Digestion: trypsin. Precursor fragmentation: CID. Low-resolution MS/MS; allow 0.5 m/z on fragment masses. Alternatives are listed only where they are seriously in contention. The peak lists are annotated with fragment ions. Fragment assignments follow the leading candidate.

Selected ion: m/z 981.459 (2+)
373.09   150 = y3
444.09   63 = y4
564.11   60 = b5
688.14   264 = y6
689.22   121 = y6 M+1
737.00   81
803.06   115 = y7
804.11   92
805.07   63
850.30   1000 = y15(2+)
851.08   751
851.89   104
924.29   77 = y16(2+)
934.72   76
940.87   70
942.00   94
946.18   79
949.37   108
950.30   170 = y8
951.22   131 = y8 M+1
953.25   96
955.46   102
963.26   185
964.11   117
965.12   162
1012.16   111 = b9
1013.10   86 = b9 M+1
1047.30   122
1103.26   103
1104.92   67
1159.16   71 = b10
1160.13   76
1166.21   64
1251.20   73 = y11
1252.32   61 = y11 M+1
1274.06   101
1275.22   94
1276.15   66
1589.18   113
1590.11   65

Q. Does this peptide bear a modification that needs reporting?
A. No, none to report.

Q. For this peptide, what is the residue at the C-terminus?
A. R (arginine).

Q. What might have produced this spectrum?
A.
  DFPGFFSDVFDPFAPTR (99%)

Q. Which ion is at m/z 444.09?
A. The peak at m/z 444.09 is the ion y4, which here means the last 4 residues (APTR), charge 1+.